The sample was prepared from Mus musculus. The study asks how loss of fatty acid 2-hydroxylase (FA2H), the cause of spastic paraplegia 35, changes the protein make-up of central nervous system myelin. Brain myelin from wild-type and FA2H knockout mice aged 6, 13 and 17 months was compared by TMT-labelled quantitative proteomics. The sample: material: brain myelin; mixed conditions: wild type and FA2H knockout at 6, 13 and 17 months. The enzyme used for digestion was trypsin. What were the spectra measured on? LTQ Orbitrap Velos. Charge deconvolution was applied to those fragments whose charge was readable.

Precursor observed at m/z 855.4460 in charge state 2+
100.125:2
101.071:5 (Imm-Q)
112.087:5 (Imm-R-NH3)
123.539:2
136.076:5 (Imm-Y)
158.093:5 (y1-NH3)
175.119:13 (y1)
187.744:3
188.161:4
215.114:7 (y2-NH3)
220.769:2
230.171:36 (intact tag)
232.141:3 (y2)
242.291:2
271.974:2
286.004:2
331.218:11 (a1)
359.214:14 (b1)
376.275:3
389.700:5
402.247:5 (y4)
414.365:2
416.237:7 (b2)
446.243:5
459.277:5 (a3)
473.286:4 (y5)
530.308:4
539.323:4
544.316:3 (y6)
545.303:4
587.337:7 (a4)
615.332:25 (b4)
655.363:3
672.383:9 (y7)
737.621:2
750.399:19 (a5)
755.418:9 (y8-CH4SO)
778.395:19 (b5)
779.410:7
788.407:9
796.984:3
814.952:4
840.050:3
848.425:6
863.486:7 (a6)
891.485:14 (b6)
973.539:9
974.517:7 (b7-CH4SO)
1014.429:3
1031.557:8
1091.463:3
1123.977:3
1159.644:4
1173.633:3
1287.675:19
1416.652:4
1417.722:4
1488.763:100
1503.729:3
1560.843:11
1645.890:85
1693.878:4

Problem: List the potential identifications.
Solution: (+229.16)-EGAQYLM(+15.99)QAAGLGR [almost certain]

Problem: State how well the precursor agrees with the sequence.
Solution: Against the calculated m/z of 855.4457, the error is +0.3 ppm.

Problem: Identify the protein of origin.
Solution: Solute carrier family 12 member 2 (Slc12a2, P55012), residues 858 to 871.

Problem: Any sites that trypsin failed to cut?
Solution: No site was missed.